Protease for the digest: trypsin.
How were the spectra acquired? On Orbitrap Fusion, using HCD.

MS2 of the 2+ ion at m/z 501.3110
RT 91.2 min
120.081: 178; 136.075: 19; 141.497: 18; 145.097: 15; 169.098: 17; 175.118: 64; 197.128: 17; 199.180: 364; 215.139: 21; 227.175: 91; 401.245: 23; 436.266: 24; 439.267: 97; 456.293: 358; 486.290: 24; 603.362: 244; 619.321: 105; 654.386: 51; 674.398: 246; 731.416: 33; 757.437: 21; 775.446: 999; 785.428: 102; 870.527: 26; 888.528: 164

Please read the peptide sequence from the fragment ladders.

The precursor at m/z 501.3110, charge 2+, has a neutral mass of 1000.607 Da.

y series, C-terminal end first, starting from the mass of water plus a proton (19.018):
y1 175.118: +156.100 = R
y ion 456.293: +281.175 = a gap (residues unknown)
y ion 603.362: +147.069 = F
y ion 674.398: +71.036 = A
y ion 775.446: +101.048 = T
y ion 888.528: +113.082 = L/I
Last y ion to whole peptide (MH+): 113.09 = L/I

Partial sequence: LLTAF<gap 281.175>R. Leu and Ile weigh the same, so both are written L.

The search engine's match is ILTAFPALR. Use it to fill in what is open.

PAL weighs 281.174, for the gap of 281.175.
Its calculated mass is 1000.607 Da, and the precursor gives 1000.607.

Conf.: firm
Peak assignments: y1 +R (175.118); y4 +PAL (456.293); y5 +F (603.362); y6 +A (674.398); y7 +T (775.446); y8 +L (888.528); b2 +IL (227.175); y4-NH3 (439.267); y7-H2O (757.437); a2 (199.180); int(PA) (169.098); int(LT-H2O) (197.128); int(LT) (215.139); immonium F (120.081)